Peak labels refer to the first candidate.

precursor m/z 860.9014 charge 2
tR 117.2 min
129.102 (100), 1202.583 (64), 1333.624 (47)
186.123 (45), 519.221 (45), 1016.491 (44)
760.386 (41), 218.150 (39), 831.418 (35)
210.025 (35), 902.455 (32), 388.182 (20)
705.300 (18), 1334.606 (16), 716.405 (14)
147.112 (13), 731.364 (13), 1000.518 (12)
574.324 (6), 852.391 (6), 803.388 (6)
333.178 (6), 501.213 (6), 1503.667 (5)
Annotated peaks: {"y_1-18": 129.102, "y_1": 147.112, "int GK": 186.123, "y_2": 218.150, "y_3": 333.178, "b_4": 388.182, "b_5-18": 501.213, "b_5": 519.221, "y_5": 574.324, "b_6": 705.300, "y_13^2+": 731.364, "y_7": 760.386, "y_15^2+": 803.388, "y_8": 831.418, "prec-17^2+": 852.391, "y_9": 902.455, "y_10": 1016.491, "y_11": 1202.583, "y_12": 1333.624, "b_14": 1503.667}
Best hit: DSGKMWNAAGELQDAK
Confidence in the match: 99%
Could also be: n/a
PTMs: none | Formula: C72H113N21O26S | Precursor mass error: -0.2 ppm | Intensity explained: 89% | Bonds covered: 12 of 15 | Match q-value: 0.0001 | Protein match: Isocitrate dehydrogenase [NADP] (idh, Q88FS1) | Order not fixed by the main ion series: S2-G3, G10-E11, L12-Q13

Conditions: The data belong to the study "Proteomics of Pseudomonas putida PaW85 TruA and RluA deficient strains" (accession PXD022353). Species: Pseudomonas putida KT2440. Sample details: strain: PaW85 (KT2440 isogenic); material: whole cells; genotype: truA deletion; medium: M9 glucose + casamino acids; time: mid-log phase. Enzyme used for proteolysis: trypsin. Data were collected on LTQ Orbitrap XL.